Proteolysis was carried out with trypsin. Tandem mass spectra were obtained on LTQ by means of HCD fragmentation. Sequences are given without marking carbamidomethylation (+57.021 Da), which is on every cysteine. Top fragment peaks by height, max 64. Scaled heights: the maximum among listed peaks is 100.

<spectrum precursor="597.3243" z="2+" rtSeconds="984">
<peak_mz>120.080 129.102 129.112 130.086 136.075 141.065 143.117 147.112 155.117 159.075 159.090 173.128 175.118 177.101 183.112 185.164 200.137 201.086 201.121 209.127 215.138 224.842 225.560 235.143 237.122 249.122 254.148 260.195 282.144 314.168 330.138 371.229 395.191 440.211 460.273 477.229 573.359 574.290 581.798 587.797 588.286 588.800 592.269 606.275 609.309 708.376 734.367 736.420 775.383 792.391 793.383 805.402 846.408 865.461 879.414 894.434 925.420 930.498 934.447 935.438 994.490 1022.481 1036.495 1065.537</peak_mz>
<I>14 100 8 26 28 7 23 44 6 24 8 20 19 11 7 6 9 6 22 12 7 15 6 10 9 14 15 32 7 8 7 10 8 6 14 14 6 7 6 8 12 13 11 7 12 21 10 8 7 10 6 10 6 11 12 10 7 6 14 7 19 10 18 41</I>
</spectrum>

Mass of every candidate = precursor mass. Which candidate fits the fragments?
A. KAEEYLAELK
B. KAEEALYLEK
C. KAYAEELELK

A fits best.

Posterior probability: 99%
Fragment ions: 147.112 y1, 260.195 y2, 460.273 y4, 573.359 y5, 736.420 y6, 865.461 y7, 1065.537 y9, 200.137 b2, 734.367 b6, 805.402 b7, 934.447 b8, 129.102 y1-H2O, 130.086 y1-NH3, 371.229 y3-H2O, 183.112 b2-NH3, 440.211 b4-H2O, 588.800 p-NH3++, 314.168 internal LAE, 477.229 internal EYLA, 136.075 Y immonium